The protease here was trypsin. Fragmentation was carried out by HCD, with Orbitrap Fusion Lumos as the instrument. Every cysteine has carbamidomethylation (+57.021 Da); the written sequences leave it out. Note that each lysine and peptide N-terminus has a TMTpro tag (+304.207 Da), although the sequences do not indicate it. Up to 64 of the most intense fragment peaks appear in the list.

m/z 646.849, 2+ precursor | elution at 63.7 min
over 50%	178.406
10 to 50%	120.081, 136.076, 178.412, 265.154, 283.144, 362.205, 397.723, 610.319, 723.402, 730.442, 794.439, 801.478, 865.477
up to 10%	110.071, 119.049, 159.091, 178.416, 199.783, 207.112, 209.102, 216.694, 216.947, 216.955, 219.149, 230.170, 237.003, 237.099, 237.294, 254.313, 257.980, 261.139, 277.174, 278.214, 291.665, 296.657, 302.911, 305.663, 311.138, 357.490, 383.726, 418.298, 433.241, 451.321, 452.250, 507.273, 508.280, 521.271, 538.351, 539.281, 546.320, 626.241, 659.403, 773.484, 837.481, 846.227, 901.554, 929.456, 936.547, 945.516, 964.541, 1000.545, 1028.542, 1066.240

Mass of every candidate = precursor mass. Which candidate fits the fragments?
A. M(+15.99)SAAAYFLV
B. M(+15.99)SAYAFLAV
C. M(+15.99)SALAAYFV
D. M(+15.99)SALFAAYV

C
Matches (b and y ions) = 3 for A, 3 for B, 8 for C and 4 for D.

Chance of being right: 0.99
Assigned peaks:
F immonium: 120.081
Y immonium: 136.076
y2: 265.154
int. YF-CO: 283.144
int. YF: 311.138
b1: 452.250
b2-H2O: 521.271
b2: 539.281
b3-CH4SO: 546.320
b3: 610.319
b4-CH4SO: 659.403
b4: 723.402
b5-CH4SO: 730.442
b5: 794.439
b6-CH4SO: 801.478
a6: 837.481
b6: 865.477
b7-CH4SO: 964.541
a7: 1000.545
b7: 1028.542